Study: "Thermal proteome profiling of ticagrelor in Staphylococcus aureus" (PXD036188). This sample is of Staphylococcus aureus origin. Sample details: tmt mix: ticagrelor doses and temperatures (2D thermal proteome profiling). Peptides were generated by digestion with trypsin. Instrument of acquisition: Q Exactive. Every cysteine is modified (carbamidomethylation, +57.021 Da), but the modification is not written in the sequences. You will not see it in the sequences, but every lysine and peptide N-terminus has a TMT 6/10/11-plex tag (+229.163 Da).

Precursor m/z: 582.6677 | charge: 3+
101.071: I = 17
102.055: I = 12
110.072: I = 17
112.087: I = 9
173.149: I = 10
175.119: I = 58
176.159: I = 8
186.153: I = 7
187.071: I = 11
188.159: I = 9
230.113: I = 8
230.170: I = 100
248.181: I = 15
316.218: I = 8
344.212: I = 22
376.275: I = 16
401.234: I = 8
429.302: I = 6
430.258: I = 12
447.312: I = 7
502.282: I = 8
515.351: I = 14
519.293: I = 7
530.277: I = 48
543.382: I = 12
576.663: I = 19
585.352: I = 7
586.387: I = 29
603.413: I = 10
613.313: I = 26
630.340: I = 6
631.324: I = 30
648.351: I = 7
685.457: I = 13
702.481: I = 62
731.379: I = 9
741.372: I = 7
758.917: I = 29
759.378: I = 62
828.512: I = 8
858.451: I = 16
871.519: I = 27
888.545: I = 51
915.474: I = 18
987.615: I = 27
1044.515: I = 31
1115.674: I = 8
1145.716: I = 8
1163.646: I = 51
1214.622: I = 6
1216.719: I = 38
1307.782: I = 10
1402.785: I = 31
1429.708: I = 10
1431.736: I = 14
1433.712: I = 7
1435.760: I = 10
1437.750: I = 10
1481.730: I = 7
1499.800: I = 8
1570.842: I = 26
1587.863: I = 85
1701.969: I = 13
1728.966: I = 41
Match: NGETQVGEVAKR
Match probability: 99%
Formula: C68[13C]8H130N20[15N]2O24; Theoretical neutral mass: 1744.9837 Da; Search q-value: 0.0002; From protein: Chaperone protein DnaK (dnaK, P45554); Taxon: Staphylococcus aureus
Peak labels:
ion	m/z
imm. Q	101.071
imm. E	102.055
imm. R-NH3	112.087
y1	175.119
internal GE	187.071
internal TQ	230.113
tag ion	230.170
a1	316.218
b1	344.212
b2	401.234
internal AK	429.302
a3	502.282
y2-NH3	515.351
b3	530.277
p-H2O+++	576.663
y3-NH3	586.387
y3	603.413
b4-H2O	613.313
b4	631.324
y4-NH3	685.457
y4	702.481
b5-H2O	741.372
b5	759.378
b6	858.451
y6-NH3	871.519
y6	888.545
b7	915.474
y7	987.615
b8	1044.515
y8	1115.674
b10	1214.622
y9	1216.719
y11	1402.785